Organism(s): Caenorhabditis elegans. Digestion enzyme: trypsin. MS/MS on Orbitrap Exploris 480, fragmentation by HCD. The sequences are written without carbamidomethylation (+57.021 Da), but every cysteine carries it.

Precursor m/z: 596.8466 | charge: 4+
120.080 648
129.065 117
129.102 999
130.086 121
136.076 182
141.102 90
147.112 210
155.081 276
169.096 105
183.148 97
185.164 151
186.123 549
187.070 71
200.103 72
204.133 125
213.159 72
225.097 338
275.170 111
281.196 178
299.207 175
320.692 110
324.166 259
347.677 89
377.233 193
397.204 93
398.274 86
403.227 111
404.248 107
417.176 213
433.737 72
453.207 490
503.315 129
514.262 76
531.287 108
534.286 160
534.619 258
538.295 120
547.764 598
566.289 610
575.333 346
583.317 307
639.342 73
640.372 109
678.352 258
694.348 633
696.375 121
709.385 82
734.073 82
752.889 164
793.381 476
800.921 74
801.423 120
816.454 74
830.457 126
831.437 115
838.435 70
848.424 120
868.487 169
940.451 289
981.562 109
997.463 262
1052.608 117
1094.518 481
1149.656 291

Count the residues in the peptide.
It contains 23 residues.

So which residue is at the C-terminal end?
Lysine [K].

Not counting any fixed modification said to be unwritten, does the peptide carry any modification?
The answer is no.

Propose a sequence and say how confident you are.
GKLVAQKPINDAPAIDLHVGSIK
Certainty: confident

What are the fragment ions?
y1-H2O 129.102, y1-NH3 130.086, b3-H2O 2+ 141.102, y1 147.112, b2-NH3 169.096, b2 186.123, b3-H2O 281.196, b3 299.207, y6 2+ 320.692, y7 2+ 377.233, internal PAID 397.204, b4 398.274, y4 404.248, y5 503.315, y11 2+ 575.333, y6 640.372, b16 2+ 816.454, y16 2+ 830.457, y8 868.487, y9 981.562, y10 1052.608, y11 1149.656

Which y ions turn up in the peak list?
y1, y4, y5, y6, y7, y8, y9, y10, y11 and y16.

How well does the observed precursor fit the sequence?
Computed m/z 596.8470, giving -0.6 ppm error.

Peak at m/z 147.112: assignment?
The ion at m/z 147.112 is y1, corresponding to the last residue (K), charge 1+.